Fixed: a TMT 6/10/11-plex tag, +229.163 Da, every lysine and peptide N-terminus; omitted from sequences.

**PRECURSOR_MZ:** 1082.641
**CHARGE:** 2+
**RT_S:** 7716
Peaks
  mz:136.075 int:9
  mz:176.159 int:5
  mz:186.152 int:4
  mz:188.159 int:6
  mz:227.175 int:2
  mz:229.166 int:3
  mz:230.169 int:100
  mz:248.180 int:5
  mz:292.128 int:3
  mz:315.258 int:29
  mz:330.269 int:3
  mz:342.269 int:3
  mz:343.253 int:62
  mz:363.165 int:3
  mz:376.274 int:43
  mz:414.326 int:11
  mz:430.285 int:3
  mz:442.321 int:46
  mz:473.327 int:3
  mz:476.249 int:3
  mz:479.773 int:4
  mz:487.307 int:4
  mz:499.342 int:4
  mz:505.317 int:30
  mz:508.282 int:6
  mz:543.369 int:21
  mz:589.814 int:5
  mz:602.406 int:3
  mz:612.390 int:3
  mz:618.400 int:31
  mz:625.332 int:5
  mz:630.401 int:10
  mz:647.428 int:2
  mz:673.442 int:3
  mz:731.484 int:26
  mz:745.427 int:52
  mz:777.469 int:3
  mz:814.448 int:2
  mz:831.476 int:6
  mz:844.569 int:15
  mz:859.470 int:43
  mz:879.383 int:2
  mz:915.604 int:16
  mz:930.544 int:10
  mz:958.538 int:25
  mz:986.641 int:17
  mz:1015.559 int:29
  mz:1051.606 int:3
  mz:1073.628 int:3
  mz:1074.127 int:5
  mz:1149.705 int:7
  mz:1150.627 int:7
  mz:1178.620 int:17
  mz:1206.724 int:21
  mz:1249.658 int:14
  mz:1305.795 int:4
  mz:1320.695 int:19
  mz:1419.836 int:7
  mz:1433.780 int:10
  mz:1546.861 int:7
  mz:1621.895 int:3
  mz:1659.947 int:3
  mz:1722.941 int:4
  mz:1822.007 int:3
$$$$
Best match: LVTSDNVGYAALLLEK [strong, 90%]
Modifications: only the fixed ones
Intensity explained: 91%
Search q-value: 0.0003
Organism: Drosophila melanogaster
Peak labels: {"230.169": "whole tag", "343.253": "b1", "745.427": "b5", "442.321": "b2", "376.274": "y1", "859.470": "b6", "618.400": "y3", "505.317": "y2", "1015.559": "b8", "315.258": "a1", "731.484": "y4", "958.538": "b7", "543.369": "b3", "1206.724": "y9", "1320.695": "b11", "986.641": "y7", "1178.620": "b9", "915.604": "y6", "844.569": "y5", "1249.658": "b10", "414.326": "a2", "930.544": "a7", "1433.780": "b12", "630.401": "b4", "136.075": "imm. Y", "1149.705": "y8", "1150.627": "a9", "1419.836": "y11", "1546.861": "b13", "831.476": "a6", "1074.127": "prec-NH3 2+", "1305.795": "y10", "487.307": "y2-H2O", "1722.941": "y14", "363.165": "internal-GYAA", "1073.628": "prec-H2O 2+", "1621.895": "y13", "292.128": "internal-GYA", "612.390": "b4-H2O", "602.406": "a4", "1659.947": "b14", "1822.007": "y15", "227.175": "internal-LL"}

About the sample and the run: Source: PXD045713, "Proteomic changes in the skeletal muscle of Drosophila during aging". Organism of origin: Drosophila melanogaster. Experimental condition: run type: fraction series; strain: w1118; material: thorax (skeletal muscle), male; mixed conditions: age 1 week and 8 weeks; fraction: 3. Proteins were cut into peptides with trypsin. Spectra were recorded on Orbitrap Fusion using HCD fragmentation.